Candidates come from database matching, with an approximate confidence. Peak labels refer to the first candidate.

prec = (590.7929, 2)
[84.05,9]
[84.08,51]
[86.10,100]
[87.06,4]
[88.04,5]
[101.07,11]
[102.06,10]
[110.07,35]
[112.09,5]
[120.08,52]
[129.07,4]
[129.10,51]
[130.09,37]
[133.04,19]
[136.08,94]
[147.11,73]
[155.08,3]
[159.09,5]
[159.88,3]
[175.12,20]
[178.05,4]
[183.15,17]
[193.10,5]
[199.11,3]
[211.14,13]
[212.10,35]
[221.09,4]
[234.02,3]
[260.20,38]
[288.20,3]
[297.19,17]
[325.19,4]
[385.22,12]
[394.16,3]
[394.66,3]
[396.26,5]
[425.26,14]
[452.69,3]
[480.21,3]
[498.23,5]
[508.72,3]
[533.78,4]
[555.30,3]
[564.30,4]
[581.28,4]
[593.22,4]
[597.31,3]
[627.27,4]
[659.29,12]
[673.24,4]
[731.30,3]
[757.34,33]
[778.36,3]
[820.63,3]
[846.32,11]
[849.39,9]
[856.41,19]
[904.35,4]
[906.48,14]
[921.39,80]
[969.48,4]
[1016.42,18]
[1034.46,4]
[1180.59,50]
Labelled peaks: y1 at 175.12; y2 at 288.20; y3 at 425.26; y5 at 597.31; y6 at 757.34; y7 at 856.41; y9^2 at 533.78; b3 at 212.10; b4 at 325.19; a2 at 87.06; a4 at 297.19; prec at 1180.59; imm L/I at 86.10; imm D at 88.04; imm H at 110.07; imm R-17 at 112.09; imm C(cam) at 133.04
Suggested sequence: GGPLVC(cam)GDHLR
Certainty: 90%
PTMs: carbamidomethylation on C6; Calculated monoisotopic mass: 1179.5819 Da; Explained intensity: 34%; Backbone bonds with an ion: 8 of 10; Observed mass: 1179.571 Da

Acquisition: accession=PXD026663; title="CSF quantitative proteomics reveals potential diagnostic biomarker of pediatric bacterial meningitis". The sample was sourced from Homo sapiens. Label-free proteomics of cerebrospinal fluid from children with bacterial meningitis, viral meningitis and non-infected hospital controls. The aim is to find proteins that distinguish bacterial meningitis from the other groups as diagnostic biomarkers. Experimental condition: material: cerebrospinal fluid. enzyme=trypsin. What were the spectra measured on? Q Exactive. The software merged each recognised isotope cluster into one peak at charge 1.